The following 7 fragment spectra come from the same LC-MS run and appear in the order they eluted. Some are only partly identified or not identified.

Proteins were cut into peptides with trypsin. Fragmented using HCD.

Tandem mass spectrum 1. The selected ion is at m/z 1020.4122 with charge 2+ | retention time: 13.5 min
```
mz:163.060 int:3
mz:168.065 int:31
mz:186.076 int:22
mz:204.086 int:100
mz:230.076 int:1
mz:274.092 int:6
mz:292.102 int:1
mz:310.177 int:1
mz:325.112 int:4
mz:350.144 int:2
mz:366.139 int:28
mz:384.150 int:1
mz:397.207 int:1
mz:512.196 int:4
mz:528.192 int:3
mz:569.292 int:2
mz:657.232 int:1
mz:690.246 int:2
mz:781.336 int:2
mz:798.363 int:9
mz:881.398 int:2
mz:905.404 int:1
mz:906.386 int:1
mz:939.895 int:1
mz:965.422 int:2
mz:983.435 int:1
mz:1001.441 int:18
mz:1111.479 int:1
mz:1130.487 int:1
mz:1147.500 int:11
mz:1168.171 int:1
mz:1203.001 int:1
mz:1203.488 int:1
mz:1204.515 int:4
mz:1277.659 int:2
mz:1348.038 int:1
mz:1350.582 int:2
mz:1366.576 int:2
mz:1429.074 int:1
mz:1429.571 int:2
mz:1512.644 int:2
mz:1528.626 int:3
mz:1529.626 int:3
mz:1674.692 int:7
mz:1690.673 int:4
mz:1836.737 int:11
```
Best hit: NDTASYK, glycosylated (about 1241 Da of glycan, composition uncertain) 0.90
Ion assignments:
ox HexNAc-2H2O: 168.065
ox HexNAc-H2O: 186.076
ox HexNAc: 204.086
b2: 230.076
y2: 310.177
ox HexHexNAc: 366.139
b4-H2O: 384.150
y3: 397.207
ox HexHexNAcFuc: 512.196
ox Hex2HexNAc: 528.192
y5: 569.292
Y0: 798.363
Y1: 1001.441
Y1+Fuc: 1147.500
Y2: 1204.515
Y2+Fuc: 1350.582
Y3: 1366.576
Y4: 1528.626
Y4 iso1: 1529.626
Y5: 1690.673

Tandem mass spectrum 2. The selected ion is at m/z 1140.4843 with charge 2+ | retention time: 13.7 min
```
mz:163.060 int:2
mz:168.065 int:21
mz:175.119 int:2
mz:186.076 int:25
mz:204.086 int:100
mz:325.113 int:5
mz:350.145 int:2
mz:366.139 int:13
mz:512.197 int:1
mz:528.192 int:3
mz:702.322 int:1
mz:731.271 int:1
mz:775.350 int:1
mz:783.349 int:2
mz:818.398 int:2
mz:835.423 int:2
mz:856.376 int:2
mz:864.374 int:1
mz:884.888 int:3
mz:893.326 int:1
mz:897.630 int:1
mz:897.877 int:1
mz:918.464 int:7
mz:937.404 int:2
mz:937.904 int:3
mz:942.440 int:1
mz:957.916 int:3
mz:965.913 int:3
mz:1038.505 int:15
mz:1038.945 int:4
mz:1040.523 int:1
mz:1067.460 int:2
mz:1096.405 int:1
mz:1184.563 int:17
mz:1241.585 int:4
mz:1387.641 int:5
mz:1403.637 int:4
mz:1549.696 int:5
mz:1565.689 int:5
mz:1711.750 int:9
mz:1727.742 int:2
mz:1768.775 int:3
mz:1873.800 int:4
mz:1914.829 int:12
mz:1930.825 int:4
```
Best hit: not identified

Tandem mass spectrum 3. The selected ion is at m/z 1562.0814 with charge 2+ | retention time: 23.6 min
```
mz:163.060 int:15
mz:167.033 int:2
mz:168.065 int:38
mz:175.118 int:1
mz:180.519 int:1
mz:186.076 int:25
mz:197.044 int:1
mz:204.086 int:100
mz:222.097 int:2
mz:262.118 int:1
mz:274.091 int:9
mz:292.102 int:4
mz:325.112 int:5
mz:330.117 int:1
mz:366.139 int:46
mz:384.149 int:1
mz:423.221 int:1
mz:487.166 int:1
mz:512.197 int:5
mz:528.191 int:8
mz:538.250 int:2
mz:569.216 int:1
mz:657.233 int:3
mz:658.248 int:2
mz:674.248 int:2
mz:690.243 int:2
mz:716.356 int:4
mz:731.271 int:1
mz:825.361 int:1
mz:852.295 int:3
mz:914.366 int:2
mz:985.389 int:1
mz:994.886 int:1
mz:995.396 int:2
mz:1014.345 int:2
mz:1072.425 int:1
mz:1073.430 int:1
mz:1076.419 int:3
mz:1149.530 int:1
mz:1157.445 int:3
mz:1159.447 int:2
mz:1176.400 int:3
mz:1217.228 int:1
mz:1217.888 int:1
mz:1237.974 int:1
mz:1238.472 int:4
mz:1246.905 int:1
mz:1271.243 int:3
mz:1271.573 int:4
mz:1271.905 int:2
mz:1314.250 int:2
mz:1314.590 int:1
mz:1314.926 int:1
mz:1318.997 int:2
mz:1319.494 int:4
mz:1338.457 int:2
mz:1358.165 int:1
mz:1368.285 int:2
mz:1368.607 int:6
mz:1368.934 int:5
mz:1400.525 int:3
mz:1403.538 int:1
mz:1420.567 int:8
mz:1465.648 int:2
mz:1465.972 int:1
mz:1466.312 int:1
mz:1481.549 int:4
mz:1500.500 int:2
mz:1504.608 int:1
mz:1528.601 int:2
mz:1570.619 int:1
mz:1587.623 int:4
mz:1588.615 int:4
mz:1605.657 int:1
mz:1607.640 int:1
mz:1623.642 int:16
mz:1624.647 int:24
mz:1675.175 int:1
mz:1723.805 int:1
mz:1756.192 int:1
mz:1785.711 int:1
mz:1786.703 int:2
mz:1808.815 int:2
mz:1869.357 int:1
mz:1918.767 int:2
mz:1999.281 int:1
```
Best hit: NFSSC(cam)SAEDFEK with an N-glycan of about 1703 Da, composition not settled 0.90
Ion assignments:
ox HexNAc-2H2O: 168.065
ox HexNAc-H2O: 186.076
ox HexNAc: 204.086
b2: 262.118
ox HexHexNAc: 366.139
y3: 423.221
ox Hex2HexNAc: 528.191
y4: 538.250
y7: 825.361
y8: 985.389
Y3++: 994.886
Y3++ iso1: 995.396
y9: 1072.425
y9 iso1: 1073.430
y10: 1159.447
Y0: 1420.567
Y1: 1623.642
Y1 iso1: 1624.647

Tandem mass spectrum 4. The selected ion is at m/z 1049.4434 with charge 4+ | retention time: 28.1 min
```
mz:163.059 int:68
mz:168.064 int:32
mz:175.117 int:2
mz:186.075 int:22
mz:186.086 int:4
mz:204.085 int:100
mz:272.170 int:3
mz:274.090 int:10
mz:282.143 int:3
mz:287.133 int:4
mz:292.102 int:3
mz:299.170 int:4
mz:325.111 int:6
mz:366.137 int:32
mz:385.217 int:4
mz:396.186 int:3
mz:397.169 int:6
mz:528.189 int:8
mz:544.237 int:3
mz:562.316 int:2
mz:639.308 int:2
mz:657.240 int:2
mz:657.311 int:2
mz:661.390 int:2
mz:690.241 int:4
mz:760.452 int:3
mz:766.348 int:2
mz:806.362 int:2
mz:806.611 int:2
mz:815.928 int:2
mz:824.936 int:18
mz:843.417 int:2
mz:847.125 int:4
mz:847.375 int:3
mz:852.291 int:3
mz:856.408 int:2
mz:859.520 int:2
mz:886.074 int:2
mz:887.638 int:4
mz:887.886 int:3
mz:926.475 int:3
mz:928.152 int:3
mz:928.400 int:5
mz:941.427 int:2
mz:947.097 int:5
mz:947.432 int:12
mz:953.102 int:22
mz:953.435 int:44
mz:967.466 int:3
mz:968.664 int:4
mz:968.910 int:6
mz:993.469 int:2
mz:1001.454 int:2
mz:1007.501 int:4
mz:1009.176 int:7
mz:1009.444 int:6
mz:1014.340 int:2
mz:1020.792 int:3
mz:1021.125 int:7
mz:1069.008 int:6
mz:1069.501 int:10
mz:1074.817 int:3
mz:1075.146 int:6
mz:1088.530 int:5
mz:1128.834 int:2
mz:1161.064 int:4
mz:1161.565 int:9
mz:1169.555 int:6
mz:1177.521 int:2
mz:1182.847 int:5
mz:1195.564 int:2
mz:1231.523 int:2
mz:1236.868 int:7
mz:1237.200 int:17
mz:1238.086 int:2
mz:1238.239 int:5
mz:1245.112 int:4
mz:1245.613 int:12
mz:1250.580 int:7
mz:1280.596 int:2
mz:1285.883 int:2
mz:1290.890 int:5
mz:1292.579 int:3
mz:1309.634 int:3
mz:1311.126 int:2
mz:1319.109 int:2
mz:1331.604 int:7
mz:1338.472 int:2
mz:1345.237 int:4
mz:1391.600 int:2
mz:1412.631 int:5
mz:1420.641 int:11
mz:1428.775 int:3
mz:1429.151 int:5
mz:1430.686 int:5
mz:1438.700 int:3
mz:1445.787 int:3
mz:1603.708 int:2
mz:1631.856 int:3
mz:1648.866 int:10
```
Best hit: QGIDFC(cam)PGQNVSGVTTHNLEDHTK carrying about 1541 Da of N-glycan of unsettled composition 0.90
Ion assignments:
ox HexNAc-2H2O: 168.064
ox HexNAc-H2O: 186.075
b2: 186.086
ox HexNAc: 204.085
b3-NH3: 282.143
b3: 299.170
ox HexHexNAc: 366.137
y3: 385.217
b4-H2O: 396.186
b4-NH3: 397.169
ox Hex2HexNAc: 528.189
b5-NH3: 544.237
y11-NH3++: 639.308
Y3++++: 806.362
Y3++++ iso1: 806.611
y7: 856.408
Y1+++: 953.102
Y1+++ iso1: 953.435
y18++: 967.466
y8: 993.469
Y2+++: 1020.792
Y2+++ iso1: 1021.125
Y3+++: 1074.817
Y3+++ iso1: 1075.146
Y4+++: 1128.834
Y5+++: 1182.847
y10: 1195.564
Y1++: 1429.151

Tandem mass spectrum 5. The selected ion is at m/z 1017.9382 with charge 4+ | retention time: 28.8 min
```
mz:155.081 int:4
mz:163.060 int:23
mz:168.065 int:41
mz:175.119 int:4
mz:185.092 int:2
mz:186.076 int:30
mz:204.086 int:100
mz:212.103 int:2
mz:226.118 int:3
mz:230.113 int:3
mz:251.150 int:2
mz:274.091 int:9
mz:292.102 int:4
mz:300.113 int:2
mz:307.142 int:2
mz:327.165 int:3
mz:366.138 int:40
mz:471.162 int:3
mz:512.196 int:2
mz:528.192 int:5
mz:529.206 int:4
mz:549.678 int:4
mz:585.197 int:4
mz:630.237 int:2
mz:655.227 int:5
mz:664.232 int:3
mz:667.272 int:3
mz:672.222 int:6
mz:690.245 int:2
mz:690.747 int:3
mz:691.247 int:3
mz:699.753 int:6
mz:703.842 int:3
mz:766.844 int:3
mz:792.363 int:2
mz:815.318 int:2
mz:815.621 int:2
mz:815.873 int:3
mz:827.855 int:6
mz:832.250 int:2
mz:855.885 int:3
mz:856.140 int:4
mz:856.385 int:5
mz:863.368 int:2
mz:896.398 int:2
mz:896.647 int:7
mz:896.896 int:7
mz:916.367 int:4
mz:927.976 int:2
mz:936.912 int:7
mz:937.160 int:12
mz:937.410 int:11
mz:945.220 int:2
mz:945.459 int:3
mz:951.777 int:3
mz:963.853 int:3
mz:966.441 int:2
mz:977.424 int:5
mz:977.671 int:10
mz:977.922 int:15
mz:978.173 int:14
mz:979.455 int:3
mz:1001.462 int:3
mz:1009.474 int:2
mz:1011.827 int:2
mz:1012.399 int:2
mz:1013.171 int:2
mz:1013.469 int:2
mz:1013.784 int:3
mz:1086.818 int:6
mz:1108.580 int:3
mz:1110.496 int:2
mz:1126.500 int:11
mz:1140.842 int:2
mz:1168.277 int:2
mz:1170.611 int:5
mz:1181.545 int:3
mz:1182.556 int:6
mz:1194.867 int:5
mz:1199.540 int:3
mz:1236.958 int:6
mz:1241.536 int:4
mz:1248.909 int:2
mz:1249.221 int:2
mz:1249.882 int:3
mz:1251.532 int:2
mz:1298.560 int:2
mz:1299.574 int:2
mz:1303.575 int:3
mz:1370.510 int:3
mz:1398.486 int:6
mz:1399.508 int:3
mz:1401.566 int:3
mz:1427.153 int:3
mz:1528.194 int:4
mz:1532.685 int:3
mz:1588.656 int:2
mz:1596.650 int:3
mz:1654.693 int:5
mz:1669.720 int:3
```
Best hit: no reliable match

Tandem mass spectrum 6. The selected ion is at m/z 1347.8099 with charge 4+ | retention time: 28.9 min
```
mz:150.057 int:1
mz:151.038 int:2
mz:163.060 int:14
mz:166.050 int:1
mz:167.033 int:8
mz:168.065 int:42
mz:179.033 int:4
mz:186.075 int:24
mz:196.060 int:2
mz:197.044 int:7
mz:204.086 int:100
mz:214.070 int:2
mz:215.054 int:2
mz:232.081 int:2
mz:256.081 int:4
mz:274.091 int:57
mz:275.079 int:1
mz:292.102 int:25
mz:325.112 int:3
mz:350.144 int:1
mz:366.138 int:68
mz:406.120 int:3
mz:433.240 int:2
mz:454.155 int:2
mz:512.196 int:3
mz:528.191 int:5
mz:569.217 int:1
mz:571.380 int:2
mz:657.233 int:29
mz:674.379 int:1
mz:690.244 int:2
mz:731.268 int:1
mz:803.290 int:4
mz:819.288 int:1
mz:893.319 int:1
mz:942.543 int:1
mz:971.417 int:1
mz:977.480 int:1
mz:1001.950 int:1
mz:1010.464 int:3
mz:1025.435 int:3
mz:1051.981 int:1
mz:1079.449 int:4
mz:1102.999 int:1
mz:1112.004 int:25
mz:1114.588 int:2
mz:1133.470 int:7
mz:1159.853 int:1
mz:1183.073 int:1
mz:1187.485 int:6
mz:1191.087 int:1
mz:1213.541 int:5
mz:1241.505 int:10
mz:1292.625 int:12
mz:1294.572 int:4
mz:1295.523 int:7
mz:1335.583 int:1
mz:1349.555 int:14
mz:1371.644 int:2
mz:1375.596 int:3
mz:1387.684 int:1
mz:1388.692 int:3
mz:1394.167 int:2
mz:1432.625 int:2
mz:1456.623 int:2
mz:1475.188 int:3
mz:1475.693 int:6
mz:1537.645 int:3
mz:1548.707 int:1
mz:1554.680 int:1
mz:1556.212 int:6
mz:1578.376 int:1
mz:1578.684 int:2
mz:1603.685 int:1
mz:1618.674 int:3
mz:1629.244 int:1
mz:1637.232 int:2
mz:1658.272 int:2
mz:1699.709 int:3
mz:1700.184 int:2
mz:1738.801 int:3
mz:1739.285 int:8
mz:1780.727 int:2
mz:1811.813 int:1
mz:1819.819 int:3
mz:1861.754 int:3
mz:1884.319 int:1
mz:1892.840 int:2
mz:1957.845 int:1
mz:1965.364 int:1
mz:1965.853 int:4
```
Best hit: unassigned

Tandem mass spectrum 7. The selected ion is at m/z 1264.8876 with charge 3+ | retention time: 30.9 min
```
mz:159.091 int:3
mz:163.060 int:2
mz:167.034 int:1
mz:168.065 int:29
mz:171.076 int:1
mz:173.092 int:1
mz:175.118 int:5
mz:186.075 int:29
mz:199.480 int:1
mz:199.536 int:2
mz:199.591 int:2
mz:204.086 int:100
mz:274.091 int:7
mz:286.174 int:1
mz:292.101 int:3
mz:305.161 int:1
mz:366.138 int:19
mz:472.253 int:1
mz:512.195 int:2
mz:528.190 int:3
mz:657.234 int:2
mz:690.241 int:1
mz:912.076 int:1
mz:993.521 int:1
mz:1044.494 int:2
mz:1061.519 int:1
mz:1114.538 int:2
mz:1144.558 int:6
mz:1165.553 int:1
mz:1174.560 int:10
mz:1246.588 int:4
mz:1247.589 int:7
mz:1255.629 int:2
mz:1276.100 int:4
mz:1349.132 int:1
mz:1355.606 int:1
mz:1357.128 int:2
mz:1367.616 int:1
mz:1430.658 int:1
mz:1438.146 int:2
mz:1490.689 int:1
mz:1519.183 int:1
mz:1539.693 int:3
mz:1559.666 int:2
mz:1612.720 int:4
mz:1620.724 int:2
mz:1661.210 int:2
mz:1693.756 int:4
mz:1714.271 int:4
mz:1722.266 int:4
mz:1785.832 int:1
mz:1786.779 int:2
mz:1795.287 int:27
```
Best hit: TALWVATDHNMDNTSTVLR plus an N-glycan near 1648 Da; its composition is open 0.90
Ion assignments:
Imm-W: 159.091
ox HexNAc-2H2O: 168.065
b2: 173.092
y1: 175.118
ox HexNAc-H2O: 186.075
ox HexNAc: 204.086
b3: 286.174
ox HexHexNAc: 366.138
b4: 472.253
ox HexHexNAcFuc: 512.195
ox Hex2HexNAc: 528.190
Y1++: 1174.560
Y1+Fuc++: 1247.589
Y2++: 1276.100
Y2+Fuc++: 1349.132
b12: 1355.606
Y3++: 1357.128
Y4++: 1438.146
Y5++: 1519.183